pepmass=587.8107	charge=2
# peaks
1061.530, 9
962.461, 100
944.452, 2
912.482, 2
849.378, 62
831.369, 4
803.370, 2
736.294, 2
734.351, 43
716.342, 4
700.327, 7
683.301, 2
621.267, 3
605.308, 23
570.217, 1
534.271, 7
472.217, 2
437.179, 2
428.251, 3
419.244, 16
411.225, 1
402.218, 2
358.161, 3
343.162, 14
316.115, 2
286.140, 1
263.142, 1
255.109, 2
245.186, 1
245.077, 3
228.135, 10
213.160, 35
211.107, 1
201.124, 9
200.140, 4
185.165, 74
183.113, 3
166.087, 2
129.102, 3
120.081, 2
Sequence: LVLDEADRML, moderate, 80% / LVLDEADRMI, very low, 15%
Fragment assignments (first sequence): 185.165 = a2+, 213.160 = b2+, 245.077 = DE internal, 263.142 = y2+, 316.115 = DEA internal, 358.161 = LDE internal, 402.218 = y3-NH3+, 419.244 = y3+, 472.217 = EADR internal, 534.271 = y4+, 605.308 = y5+, 716.342 = y6-H2O+, 734.351 = y6+, 831.369 = y7-H2O+, 849.378 = y7+, 912.482 = b8+, 944.452 = y8-H2O+, 962.461 = y8+, 1061.530 = y9+

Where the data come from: In terms of species, the sample is from Caenorhabditis elegans. Protein cleavage by chymotrypsin.